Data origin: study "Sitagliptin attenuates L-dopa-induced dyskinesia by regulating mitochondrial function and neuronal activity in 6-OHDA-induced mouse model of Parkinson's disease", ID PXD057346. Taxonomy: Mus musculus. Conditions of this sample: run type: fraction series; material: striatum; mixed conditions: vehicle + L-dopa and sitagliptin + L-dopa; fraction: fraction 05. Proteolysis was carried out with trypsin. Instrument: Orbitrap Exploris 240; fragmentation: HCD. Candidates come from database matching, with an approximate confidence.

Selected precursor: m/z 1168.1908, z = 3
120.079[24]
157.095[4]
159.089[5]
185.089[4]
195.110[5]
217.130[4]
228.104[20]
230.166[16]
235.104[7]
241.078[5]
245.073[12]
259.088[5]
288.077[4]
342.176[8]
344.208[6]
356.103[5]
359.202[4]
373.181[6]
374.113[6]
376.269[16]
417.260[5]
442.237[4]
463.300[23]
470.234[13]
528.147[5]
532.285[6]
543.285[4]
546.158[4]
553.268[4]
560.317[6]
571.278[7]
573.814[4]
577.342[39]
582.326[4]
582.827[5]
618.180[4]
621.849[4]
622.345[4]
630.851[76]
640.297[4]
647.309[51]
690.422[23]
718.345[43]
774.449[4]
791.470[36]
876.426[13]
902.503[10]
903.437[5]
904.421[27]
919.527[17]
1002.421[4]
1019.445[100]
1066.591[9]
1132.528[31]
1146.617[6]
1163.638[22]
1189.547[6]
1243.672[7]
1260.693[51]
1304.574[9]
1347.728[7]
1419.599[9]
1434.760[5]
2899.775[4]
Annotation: {"imm F": 120.079, "internal-SP-CO": 157.095, "imm W": 159.089, "internal-SP": 185.089, "internal-PP": 195.110, "tag ion": 230.166, "internal-FS": 235.104, "internal-EE-H2O": 241.078, "internal-DE": 245.073, "internal-EE": 259.088, "internal-GDD": 288.077, "internal-PPF": 342.176, "b1": 344.208, "internal-DEE-H2O": 356.103, "internal-PFQ": 373.181, "internal-DEE": 374.113, "y1": 376.269, "a2": 417.260, "y2": 463.300, "internal-PPFQ": 470.234, "b3": 532.285, "y3-NH3": 560.317, "internal-PPFQT": 571.278, "y8-NH3²⁺": 573.814, "y3": 577.342, "y8²⁺": 582.326, "y8²⁺ 13C": 582.827, "y9-H2O²⁺": 621.849, "y9-H2O²⁺ 13C": 622.345, "y9²⁺": 630.851, "b4": 647.309, "y4": 690.422, "b5": 718.345, "y5-NH3": 774.449, "y5": 791.470, "a6": 876.426, "y6-NH3": 902.503, "b6": 904.421, "y6": 919.527, "b7-NH3": 1002.421, "b7": 1019.445, "y7": 1066.591, "b8": 1132.528, "y8-NH3": 1146.617, "y8": 1163.638, "b9": 1189.547, "y9-NH3": 1243.672, "y9": 1260.693, "b10": 1304.574, "y10": 1347.728, "b11": 1419.599, "y11": 1434.760}
Possible identities:
1. [+229.1629]-NTSDAWDIGDDEEEDFSSPPFQTLNSK[+229.1629] (0.99)
Modifications: a TMT 6/10/11-plex tag on the N-terminus and a TMT 6/10/11-plex tag on K27; Elemental formula: C146[13C]8H226N34[15N]2O57; Theoretical neutral mass: 3501.6102 Da; Organism: Mus musculus; Measured neutral mass: 3501.551 Da; Order not fixed by the main ion series: T2-S3, E12-F16